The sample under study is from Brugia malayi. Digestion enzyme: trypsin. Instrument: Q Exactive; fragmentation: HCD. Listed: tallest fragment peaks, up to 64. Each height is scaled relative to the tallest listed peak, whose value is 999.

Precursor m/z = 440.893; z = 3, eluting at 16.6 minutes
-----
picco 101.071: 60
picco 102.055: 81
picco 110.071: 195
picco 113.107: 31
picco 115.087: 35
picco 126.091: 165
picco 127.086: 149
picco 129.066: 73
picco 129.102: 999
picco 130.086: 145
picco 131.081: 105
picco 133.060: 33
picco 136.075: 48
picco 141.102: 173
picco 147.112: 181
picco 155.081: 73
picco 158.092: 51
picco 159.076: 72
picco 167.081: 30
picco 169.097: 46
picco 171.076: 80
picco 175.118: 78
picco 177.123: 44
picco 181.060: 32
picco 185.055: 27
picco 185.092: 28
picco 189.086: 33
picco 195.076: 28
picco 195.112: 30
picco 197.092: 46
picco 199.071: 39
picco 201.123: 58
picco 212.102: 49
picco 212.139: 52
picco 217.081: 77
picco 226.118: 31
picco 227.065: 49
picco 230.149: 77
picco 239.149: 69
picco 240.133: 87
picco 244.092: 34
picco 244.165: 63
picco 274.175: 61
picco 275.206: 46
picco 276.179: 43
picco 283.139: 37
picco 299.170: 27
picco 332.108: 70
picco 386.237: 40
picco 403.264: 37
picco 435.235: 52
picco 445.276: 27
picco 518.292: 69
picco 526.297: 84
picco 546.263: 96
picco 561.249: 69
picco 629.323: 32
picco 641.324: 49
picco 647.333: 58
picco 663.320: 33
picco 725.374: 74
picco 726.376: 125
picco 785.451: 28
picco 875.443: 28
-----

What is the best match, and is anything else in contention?
TKTDDLEDQKK 0.99

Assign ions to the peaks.
147.112 is y_1; 275.206 is y_2; 403.264 is y_3; 518.292 is y_4; 647.333 is y_5; 875.443 is y_7; 546.263 is y_9 2+; 230.149 is b_2; 561.249 is b_5; 129.102 is y_1-H2O; 130.086 is y_1-NH3; 386.237 is y_3-NH3; 629.323 is y_5-H2O; 212.139 is b_2-H2O; 101.071 is immonium Q; 102.055 is immonium E

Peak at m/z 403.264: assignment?
For m/z 403.264, the assignment is y_3: the last 3 residues (QKK), charge 1+.

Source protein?
Uncharacterized protein (Bm11073, A0A4E9FP93), residues 133 to 143; it is shared, with other genes numbering 1.

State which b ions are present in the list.
b2 and b5.